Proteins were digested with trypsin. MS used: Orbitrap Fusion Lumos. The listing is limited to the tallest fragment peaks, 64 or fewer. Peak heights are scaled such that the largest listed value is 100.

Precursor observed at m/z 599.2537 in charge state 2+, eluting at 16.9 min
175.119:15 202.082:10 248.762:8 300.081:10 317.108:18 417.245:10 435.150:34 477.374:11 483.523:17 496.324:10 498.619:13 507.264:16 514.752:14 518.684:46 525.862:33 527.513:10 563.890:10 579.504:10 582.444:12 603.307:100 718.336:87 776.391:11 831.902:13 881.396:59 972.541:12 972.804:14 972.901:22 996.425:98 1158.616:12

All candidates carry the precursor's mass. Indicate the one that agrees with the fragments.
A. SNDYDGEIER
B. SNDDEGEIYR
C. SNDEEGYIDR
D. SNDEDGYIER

Selected: A, SNDYDGEIER.

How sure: secure
Annotation: 175.119 y1, 202.082 b2, 300.081 b3-NH3, 317.108 b3, 417.245 y3, 603.307 y5, 718.336 y6, 881.396 y7, 996.425 y8